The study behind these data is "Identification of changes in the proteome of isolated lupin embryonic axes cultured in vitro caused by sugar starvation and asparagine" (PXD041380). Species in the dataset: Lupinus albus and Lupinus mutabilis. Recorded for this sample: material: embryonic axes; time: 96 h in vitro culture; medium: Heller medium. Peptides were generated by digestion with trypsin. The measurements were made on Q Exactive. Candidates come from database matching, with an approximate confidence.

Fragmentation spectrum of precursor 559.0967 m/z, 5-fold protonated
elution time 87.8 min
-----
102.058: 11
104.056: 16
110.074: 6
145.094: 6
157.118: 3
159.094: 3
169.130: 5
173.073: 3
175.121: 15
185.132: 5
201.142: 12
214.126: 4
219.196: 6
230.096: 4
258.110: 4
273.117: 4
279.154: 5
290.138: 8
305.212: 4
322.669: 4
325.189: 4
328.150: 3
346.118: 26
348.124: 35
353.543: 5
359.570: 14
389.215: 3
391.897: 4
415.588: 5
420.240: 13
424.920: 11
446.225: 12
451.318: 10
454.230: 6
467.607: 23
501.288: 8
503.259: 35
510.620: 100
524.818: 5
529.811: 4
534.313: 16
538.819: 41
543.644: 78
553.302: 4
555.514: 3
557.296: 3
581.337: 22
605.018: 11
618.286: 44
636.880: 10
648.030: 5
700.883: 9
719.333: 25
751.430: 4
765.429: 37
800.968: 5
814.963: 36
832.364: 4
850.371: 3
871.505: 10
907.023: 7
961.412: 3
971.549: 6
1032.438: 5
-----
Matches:
- (+304.21)-DHSK(+304.21)PVQEVIAEMTDGGVDR, confident
Molecular formula: C104[13C]14H195N33[15N]2O40S | Calculated mass: 2790.4432 Da | Mass error: +1.4 ppm | Intensity explained: 76% | Bond coverage: 17 of 19 | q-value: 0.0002
Fragment assignments: 510.620 (b8+++), 543.644 (b9+++), 618.286 (y6+), 538.819 (b4++), 765.429 (b8++), 814.963 (b9++), 503.259 (y5+), 348.124 (internal MTD), 719.333 (y7+), 467.607 (b7+++), 581.337 (b10+++), 104.056 (imm. M), 175.121 (y1+), 420.240 (b1+), 424.920 (b6+++), 605.018 (b11+++), 871.505 (b10++), 636.880 (b6++), 907.023 (b11++), 971.549 (b12++), 110.074 (imm. H), 454.230 (internal PVQE), 648.030 (b12+++), 1032.438 (y10-H2O+), 279.154 (b2++), 305.212 (intact tag), 832.364 (y8-H2O+), 325.189 (internal PVQ), 322.669 (b3++), 273.117 (y2-NH3+), 258.110 (internal QE), 529.811 (b4-H2O++), 391.897 (b5+++), 850.371 (y8+), 389.215 (y3+), 557.296 (b2+), 961.412 (y9-H2O+)